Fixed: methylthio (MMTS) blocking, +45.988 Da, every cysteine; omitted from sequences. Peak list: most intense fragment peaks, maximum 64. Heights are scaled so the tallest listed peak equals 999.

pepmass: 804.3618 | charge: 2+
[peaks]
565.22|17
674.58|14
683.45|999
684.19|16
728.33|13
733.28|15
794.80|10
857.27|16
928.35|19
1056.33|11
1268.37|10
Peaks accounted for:
565.22,y4
728.33,y5 +Y
683.45,y11++
733.28,b7-H2O
Proposed peptides:
1) ELPPDQAEYCIQR [almost certain]
Molecular formula: C68H106N18O23S2
Calculated monoisotopic mass: 1606.7120 Da
Cleavages seen: 3 of 12
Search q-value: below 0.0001
Protein: Alpha-actinin, sarcomeric (BEMITA_LOCUS5431, A0A9P0A885)
Neutral mass: 1606.709 Da
Residues whose order the peaks leave open: E1-L2, P3-E8, C10-R13

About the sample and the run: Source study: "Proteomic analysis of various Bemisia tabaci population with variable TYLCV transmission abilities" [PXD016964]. Sample source (organism): Bemisia tabaci. Sample conditions: material: whole adult insects; medium: cotton seedlings. Protein digestion was performed with trypsin. Instrument for these spectra: LTQ Orbitrap Velos. Fragment masses are of low resolution, good to about 0.5 m/z.